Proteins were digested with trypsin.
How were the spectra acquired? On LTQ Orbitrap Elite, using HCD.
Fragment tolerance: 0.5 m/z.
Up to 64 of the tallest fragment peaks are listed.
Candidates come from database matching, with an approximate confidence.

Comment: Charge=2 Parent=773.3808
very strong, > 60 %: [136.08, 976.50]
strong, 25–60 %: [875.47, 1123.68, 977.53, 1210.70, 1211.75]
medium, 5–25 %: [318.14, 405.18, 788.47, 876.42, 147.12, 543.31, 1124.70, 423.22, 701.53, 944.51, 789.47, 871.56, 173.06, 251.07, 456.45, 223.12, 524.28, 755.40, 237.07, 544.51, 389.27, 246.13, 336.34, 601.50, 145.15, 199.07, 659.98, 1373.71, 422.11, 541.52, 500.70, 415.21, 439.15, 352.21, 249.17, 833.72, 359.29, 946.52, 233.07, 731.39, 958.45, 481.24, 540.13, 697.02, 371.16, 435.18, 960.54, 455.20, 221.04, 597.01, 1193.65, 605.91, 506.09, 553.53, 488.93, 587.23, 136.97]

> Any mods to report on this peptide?
None to report.

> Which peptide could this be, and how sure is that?
- ATYSFTSSNNNIVK (very strong)

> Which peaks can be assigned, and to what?
136.08 (Y immonium), 145.15 (a2), 147.12 (y1), 173.06 (b2), 246.13 (y2), 318.14 (b3-H2O), 359.29 (y3), 405.18 (b4-H2O), 423.22 (b4), 455.20 (y4-H2O), 488.93 (y9++), 553.53 (y10-H2O++), 587.23 (y5), 597.01 (y11-H2O++), 605.91 (y11++), 701.53 (y6), 788.47 (y7), 789.47 (y7 isotope), 875.47 (y8), 876.42 (y8 isotope), 976.50 (y9), 977.53 (y9 isotope), 1123.68 (y10), 1124.70 (y10 isotope), 1193.65 (y11-NH3), 1210.70 (y11), 1211.75 (y11 isotope), 1373.71 (y12)

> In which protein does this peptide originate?
Ig domain protein group 2 domain protein (Ccel_2358, B8I5F6, Ruminiclostridium cellulolyticum), residues 76 to 89.

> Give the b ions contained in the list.
b2 and b4.